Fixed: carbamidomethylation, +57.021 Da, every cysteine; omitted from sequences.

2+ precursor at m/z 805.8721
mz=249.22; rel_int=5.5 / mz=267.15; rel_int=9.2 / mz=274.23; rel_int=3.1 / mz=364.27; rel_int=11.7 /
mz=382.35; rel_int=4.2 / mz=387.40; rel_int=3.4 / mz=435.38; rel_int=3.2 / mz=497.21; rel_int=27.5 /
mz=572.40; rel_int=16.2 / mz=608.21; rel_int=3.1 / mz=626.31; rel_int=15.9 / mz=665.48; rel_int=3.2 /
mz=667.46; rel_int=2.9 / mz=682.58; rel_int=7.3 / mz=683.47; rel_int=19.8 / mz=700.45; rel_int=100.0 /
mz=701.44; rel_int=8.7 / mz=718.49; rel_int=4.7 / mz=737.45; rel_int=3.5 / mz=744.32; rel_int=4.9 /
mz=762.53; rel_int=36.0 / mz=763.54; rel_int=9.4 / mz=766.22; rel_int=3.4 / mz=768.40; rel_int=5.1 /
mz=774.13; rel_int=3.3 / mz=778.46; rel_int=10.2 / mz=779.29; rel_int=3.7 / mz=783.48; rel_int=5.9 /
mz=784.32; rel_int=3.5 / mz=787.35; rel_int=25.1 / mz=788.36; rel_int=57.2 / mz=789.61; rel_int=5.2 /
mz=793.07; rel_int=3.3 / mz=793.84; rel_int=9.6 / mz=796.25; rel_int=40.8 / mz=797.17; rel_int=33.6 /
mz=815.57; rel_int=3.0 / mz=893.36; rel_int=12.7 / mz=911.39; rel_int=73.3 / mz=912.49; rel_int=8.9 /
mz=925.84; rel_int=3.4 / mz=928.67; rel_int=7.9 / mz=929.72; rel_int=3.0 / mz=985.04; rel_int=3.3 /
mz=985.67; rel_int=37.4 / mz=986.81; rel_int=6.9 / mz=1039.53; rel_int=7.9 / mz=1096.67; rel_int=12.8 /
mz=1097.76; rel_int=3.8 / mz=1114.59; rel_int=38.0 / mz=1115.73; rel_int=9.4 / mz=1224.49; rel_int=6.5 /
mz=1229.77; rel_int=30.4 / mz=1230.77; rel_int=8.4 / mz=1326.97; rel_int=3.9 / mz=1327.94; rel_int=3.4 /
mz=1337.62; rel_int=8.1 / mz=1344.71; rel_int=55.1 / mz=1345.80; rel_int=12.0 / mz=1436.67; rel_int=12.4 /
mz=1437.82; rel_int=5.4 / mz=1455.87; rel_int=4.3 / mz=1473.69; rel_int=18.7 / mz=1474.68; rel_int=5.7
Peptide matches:
#1 HEDDEGIDQGQIVR - confident
Modified residues: none | Theoretical neutral mass: 1609.7332 Da | Intensity explained: 70% | Backbone bonds with an ion: 12 of 13 | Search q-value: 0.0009 | Observed mass: 1609.730 Da
Peak identities:
b2-H2O 249.22
b2 267.15
y2 274.23
b3-H2O 364.27
y3 387.40
b4 497.21
y5 572.40
b5-H2O 608.21
b5 626.31
y6-H2O 682.58
y6-NH3 683.47
y6 700.45
y6 M+1 701.44
y13^2+ 737.45
a7 768.40
b7-H2O 778.46
b7-H2O M+1 779.29
y7 815.57
b8-H2O 893.36
b8 911.39
b8 M+1 912.49
y8 928.67
y8 M+1 929.72
y9 985.67
y9 M+1 986.81
b9 1039.53
y10-H2O 1096.67
y10-H2O M+1 1097.76
y10 1114.59
y10 M+1 1115.73
b11 1224.49
y11 1229.77
y11 M+1 1230.77
b12 1337.62
y12 1344.71
y12 M+1 1345.80
b13 1436.67
b13 M+1 1437.82
y13 1473.69
y13 M+1 1474.68

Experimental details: The material is from Saccharomyces cerevisiae. Conditions of this sample: material: daughter cells; treatment: alpha-factor synchronization; time: one cell cycle after G1 release; fraction: fraction 2. The proteins underwent trypsin digestion. Mass spectrometer: LTQ Orbitrap. Fragments were measured at unit resolution, so match them within 0.5 m/z.